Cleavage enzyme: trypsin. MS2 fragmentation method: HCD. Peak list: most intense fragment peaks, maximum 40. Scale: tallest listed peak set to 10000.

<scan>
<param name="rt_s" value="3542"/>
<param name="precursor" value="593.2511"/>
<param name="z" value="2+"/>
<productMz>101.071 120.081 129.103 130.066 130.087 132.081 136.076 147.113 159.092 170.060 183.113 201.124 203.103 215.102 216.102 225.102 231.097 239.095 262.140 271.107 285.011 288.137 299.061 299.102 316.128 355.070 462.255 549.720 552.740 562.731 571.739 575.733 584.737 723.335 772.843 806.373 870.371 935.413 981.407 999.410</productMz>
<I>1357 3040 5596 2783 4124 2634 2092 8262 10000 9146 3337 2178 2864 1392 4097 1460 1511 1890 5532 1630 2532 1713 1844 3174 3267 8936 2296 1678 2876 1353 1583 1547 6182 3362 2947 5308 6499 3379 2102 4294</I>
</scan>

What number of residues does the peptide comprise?
Its length is 9 residues.

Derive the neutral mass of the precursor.
1184.488 Da; that is (m/z − 1.00728) times 2.

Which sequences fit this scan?
WEM[Oxidation]C[Carbamidomethyl]TSIDK (confidence 0.99)

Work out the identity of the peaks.
mz,ion
129.10,y(1)-H2O
130.09,y(1)-NH3
147.11,y(1)
159.09,imm(W)
183.11,internal SI-H2O
201.12,internal SI
262.14,y(2)
288.14,a(2)
316.13,b(2)
462.26,y(4)
584.74,p-NH3²⁺
723.34,y(6)
806.37,y(7)-CH4SO
870.37,y(7)
935.41,y(8)-CH4SO
981.41,y(8)-H2O
999.41,y(8)

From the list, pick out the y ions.
y1, y2, y4, y6, y7 and y8.

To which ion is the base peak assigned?
The peak at m/z 159.092 comes from imm(W), that is, the immonium ion of tryptophan.